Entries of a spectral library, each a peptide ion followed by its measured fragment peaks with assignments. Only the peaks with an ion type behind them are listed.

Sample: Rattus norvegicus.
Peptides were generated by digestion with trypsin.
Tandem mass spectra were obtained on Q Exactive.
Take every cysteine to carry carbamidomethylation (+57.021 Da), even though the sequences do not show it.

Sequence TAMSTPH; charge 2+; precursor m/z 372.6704
145.0978 91 <a2>
156.0775 39 <y1>
173.0919 37 <b2>
199.1085 5 <internal TP>
235.1181 44 <y2-H2O>
253.1309 100 <y2>
336.1644 6 <y3-H2O>
354.1772 5 <y3>
423.1976 5 <y4-H2O>
441.2143 12 <y4>
572.2522 18 <y5>
643.2870 7 <y6>
How sure: firm

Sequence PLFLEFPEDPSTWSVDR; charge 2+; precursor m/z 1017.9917
120.0801 21 <F immonium>
175.1181 20 <y1>
183.1493 45 <a2>
211.1446 70 <b2>
233.1629 18 <internal LF-CO>
261.1601 19 <internal LF>
358.2130 75 <b3>
443.3044 13 <a4>
471.2963 17 <b4>
476.2425 6 <y4>
487.2584 6 <internal LEFP>
572.3408 13 <a5>
600.3333 29 <b5>
719.4186 6 <a6>
747.4111 13 <b6>
947.4620 100 <y8>
1062.4690 8 <y9>
1288.5884 72 <y11>
1435.6432 27 <y12>
1564.7115 14 <y13>
1677.7878 10 <y14>
How sure: firm

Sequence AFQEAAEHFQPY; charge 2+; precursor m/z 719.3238
120.0805 34 <F immonium>
136.0753 4 <Y immonium>
182.0799 6 <y1>
191.1183 30 <a2>
219.1123 10 <b2>
258.1093 7 <internal QE>
267.1072 4 <internal EH>
276.1337 6 <internal FQ>
279.1356 100 <y2>
285.1333 6 <internal HF>
338.1435 5 <internal AEH>
347.1687 6 <b3>
409.1837 4 <internal AAEH>
413.1960 7 <internal HFQ>
476.2178 5 <b4>
542.2385 5 <internal EHFQ>
856.3911 5 <a8>
884.3959 11 <b8>
1003.4592 4 <a9>
1031.4655 10 <b9>
1091.4791 4 <y9>
1159.4995 14 <b10>
How sure: firm